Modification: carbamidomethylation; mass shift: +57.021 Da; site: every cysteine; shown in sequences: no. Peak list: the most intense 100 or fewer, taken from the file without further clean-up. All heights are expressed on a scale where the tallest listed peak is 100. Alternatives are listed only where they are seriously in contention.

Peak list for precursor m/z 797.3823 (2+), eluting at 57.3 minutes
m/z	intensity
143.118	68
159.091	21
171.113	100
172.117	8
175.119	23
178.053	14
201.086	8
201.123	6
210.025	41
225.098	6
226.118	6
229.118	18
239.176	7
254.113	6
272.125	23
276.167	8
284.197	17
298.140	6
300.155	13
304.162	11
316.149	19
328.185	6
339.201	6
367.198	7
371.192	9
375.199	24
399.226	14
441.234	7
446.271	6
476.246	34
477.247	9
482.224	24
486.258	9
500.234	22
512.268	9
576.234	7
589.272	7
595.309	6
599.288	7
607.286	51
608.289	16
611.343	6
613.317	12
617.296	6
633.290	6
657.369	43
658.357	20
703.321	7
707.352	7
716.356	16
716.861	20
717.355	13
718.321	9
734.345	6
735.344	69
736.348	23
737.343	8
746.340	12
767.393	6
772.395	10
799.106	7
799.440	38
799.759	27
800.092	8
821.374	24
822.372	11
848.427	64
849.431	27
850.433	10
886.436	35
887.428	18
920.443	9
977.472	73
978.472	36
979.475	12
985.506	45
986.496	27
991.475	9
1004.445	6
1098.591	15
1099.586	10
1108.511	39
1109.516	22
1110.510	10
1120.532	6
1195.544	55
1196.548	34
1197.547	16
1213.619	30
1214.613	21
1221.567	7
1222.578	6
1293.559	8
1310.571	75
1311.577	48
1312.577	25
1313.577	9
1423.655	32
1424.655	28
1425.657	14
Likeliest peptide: AVLDSMELQMTAER
P(correct): 99%
Next best: n/a
Modifications: none
Elemental formula: C65H112N18O24S2
Calculated mass: 1592.7538 Da
Cleavages seen: 12 of 13
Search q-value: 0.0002
Protein: Uncharacterized protein slr1128 (slr1128, P72655)
Order taken from the database: A1-V2
Fragment matches: 143.118 is a2 | 171.113 is b2 | 172.117 is b2 13C | 175.119 is y1 | 201.086 is int(AE) | 201.123 is int(LD-CO) | 229.118 is int(LD) | 284.197 is b3 | 298.140 is int(LDS-H2O) | 304.162 is y2 | 316.149 is int(LDS) | 328.185 is int(VLD) | 371.192 is int(ELQ) | 375.199 is y3 | 399.226 is b4 | 476.246 is y4 | 477.247 is y4 13C | 486.258 is b5 | 589.272 is y5-H2O | 599.288 is b6-H2O | 607.286 is y5 | 608.289 is y5 13C | 617.296 is b6 | 703.321 is y12-H2O++ | 718.321 is y6-NH3 | 735.344 is y6 | 736.348 is y6 13C | 746.340 is b7 | 848.427 is y7 | 849.431 is y7 13C | 850.433 is y7 13C2 | 977.472 is y8 | 978.472 is y8 13C | 979.475 is y8 13C2 | 1108.511 is y9 | 1109.516 is y9 13C | 1110.510 is y9 13C2 | 1195.544 is y10 | 1196.548 is y10 13C | 1197.547 is y10 13C2 | 1310.571 is y11 | 1311.577 is y11 13C | 1312.577 is y11 13C2 | 1313.577 is y11 13C3 | 1423.655 is y12 | 1424.655 is y12 13C | 1425.657 is y12 13C2

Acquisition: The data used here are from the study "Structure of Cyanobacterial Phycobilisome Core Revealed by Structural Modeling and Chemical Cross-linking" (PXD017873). This one is from Synechocystis sp. PCC 6803 substr. GT-S. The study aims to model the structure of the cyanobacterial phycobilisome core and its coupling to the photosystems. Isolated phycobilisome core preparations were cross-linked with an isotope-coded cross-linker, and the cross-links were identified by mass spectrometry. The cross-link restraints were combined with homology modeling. Conditions of this sample: treatment: BS3 chemical cross-linking. Digestion of the proteins employed trypsin. Instrument for these spectra: Q Exactive HF.